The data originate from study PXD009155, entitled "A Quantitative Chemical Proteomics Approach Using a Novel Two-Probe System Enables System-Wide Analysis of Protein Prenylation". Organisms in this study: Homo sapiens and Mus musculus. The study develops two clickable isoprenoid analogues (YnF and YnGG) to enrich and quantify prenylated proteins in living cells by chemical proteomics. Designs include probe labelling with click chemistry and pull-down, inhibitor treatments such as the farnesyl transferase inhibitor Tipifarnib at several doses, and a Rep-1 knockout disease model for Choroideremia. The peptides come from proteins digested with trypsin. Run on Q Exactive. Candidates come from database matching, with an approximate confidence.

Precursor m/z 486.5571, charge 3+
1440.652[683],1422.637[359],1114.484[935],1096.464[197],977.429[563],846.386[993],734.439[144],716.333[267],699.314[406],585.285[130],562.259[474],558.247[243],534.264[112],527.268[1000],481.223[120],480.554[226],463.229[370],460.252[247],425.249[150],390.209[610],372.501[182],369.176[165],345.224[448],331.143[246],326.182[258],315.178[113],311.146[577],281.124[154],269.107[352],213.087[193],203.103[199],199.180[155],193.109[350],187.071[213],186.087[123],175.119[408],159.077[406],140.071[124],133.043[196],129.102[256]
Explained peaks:
- 175.119: y1 +R
- 390.209: y3 +TN
- 527.268: y4 +H
- 699.314: y6 +GD
- 846.386: y7 +F
- 977.429: y8 +M
- 1114.484: y9 +H
- 1096.464: y9-18
- 213.087: b2-18
- 463.229: b4-18
- 203.103: a2
- 480.554: prec-18^3
- 269.107: int(HM)
Possible sequences:
1. ETIHMFGDHTNR | 99%
Modified residues: none
Theoretical neutral mass: 1456.6517 Da
Mass error: -1.6 ppm
Explained intensity: 48%
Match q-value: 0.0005
Neutral mass: 1456.649 Da